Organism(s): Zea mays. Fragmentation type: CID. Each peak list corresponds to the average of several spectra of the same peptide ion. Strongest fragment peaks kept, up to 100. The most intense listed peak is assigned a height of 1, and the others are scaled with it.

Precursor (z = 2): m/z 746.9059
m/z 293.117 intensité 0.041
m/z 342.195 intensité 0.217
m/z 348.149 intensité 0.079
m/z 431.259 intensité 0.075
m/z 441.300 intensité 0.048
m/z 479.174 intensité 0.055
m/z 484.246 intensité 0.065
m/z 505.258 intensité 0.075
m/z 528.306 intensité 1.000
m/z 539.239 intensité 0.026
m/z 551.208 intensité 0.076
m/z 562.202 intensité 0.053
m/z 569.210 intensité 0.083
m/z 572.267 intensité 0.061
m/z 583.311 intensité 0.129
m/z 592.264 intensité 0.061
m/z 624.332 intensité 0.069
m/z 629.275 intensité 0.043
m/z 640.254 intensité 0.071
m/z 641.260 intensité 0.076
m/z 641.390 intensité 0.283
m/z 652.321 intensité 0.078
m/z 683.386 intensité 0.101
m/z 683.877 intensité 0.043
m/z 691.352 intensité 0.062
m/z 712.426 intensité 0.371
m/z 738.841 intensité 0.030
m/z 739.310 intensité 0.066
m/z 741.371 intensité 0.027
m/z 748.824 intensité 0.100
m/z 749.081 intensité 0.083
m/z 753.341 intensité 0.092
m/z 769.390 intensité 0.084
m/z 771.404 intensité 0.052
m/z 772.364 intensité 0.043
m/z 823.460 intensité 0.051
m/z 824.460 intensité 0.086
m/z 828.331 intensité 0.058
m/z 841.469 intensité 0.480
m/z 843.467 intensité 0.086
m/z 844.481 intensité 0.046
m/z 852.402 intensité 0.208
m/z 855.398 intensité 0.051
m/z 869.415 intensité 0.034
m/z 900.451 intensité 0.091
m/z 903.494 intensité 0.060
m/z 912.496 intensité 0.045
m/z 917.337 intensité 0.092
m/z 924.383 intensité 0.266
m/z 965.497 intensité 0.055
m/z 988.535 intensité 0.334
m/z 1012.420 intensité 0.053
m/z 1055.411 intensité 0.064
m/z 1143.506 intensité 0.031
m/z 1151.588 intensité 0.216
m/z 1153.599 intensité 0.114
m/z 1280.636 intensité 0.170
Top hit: LVEYFEAIPGVQK
Conf.: 99%
Cleavages seen: 8 of 12
Residues whose order the peaks leave open: L1-V2, G10-K13
Peak annotations:
342.195: b3
348.149: internal FEA
431.259: y4
505.258: b4
528.306: y5
539.239: internal VEYF
569.210: internal EYFE
624.332: a5
641.390: y6
652.321: b5
712.426: y7
823.460: y8-H2O
841.469: y8
852.402: b7
965.497: b8
988.535: y9
1151.588: y10
1280.636: y11